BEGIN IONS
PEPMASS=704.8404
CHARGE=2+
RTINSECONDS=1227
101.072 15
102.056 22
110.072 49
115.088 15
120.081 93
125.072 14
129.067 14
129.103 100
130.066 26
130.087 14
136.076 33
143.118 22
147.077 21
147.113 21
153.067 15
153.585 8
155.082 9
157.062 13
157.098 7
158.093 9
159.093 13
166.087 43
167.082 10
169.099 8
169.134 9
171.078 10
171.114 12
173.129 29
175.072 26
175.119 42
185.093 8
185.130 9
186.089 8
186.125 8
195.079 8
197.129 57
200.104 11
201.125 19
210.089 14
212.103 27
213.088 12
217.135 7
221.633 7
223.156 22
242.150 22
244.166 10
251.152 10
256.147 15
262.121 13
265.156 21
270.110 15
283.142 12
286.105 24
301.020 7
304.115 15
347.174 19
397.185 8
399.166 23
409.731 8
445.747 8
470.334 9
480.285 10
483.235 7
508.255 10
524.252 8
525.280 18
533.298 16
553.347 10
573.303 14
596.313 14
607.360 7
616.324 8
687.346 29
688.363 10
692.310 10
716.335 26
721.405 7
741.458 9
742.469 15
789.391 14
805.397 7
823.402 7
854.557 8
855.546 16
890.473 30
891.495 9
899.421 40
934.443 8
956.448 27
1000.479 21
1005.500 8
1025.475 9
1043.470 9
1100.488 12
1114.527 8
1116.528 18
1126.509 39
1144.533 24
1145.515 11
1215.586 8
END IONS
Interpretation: SSEIRNPDGSTVF
Estimated confidence: 99%
Alternative assignments: -
Mods: none; Calculated monoisotopic mass: 1407.6630 Da; Matched intensity: 29%; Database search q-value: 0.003; From protein: Vitamin B12-dependent ribonucleotide reductase (nrdJ, A0A0K2GCN6); Species: Nitrospira moscoviensis; Observed mass: 1407.666 Da; Termini: one end was not made by the enzyme; Residues whose order the peaks leave open: I4-R5, P7-D8
What each peak is: y1 (166.087), y2 (265.156), b2 (175.072), b3 (304.115), b5 (573.303), b6 (687.346), b8 (899.421), b9 (956.448), b10 (1043.470), b11 (1144.533), b2-H2O (157.062), b3-H2O (286.105), b10-H2O (1025.475), b11-H2O (1126.509), a2 (147.077), a11 (1116.528), internal PDG (270.110), internal RNPD (483.235), E immonium (102.056), F immonium (120.081)

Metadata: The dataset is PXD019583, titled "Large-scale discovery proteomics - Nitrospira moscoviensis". organism=Nitrospira moscoviensis. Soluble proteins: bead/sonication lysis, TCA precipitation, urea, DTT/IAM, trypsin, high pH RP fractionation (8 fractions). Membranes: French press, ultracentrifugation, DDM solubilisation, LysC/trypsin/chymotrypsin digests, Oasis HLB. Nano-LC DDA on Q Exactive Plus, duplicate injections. Experimental condition: strain: M-1; genome: NZ_CP011801.1; material: cells; medium: NOB mineral salts medium with nitrite; setting: membrane bioreactor, steady state; extract: membrane protein fraction (DDM solubilised). The peptides result from digestion with trypsin.